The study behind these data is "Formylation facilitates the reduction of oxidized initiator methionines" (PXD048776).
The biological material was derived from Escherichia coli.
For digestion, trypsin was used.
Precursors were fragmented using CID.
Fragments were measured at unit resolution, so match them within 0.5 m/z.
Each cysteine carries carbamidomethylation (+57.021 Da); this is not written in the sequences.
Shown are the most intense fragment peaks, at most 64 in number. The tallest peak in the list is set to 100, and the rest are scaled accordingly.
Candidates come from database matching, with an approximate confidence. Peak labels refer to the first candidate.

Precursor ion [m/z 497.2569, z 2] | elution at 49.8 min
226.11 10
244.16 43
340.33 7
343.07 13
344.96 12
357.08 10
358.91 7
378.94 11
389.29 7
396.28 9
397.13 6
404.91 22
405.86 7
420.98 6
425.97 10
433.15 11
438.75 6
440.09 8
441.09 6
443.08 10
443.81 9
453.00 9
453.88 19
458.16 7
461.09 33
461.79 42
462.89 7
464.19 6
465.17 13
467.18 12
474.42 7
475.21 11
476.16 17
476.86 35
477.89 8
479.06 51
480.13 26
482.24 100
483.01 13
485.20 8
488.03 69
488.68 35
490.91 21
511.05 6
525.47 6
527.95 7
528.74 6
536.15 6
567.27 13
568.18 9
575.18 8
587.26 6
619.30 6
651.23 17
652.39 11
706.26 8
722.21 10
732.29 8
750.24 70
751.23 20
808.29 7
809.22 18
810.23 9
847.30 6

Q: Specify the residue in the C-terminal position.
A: Lysine (K)

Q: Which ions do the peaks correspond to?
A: 244.16 (y2 +PK) | 357.08 (y3 +I) | 651.23 (y5 +M[Oxidation]F) | 433.15 (y7++ +DV) | 461.79 (y8++ +G) | 343.07 (b4) | 619.30 (b6-H2O) | 226.11 (y2-H2O or b3-H2O) | 750.24 (y6 or b7) | 488.03 (prec-H2O++)

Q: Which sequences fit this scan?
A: AGDVM[Oxidation]FIPK - 99%

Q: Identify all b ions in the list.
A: b4.